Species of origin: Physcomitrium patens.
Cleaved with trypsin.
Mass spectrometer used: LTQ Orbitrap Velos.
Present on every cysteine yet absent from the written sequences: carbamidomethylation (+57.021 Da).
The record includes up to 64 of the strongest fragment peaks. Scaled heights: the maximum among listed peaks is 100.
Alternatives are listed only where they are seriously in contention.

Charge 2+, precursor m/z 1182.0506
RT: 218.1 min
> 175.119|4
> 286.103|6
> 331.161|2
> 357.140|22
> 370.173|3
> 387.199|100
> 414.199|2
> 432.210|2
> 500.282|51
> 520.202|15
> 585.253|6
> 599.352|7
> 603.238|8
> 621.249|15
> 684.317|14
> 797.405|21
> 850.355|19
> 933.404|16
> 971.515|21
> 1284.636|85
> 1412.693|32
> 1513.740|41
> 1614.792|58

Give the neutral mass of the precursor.
Evaluating 2 × (m/z − 1.00728) gives 2362.087 Da.

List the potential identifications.
[+42.0106]-ADGAYTQTTQTPDGSEVVIPDR
Posterior probability: 99%

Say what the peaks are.
y1	175.119
y3	387.199
y4	500.282
y5	599.352
y9	971.515
y12	1284.636
y13	1412.693
y14	1513.740
y15	1614.792
b3	286.103
b4	357.140
b5	520.202
b6	621.249
b8	850.355
y3-NH3	370.173
b6-H2O	603.238
internal TQT	331.161
internal TQTT	432.210
internal PDGSEV	585.253

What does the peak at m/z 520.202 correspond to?
The m/z 520.202 peak is b5, meaning the first 5 residues (ADGAY), charge 1+.

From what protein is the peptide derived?
Uncharacterized protein (LOC112292738, A9SCW6), residues 2 to 23.

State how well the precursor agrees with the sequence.
The error is -2.5 ppm, given a calculated m/z of 1182.0535.

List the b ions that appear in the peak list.
b3, b4, b5, b6 and b8.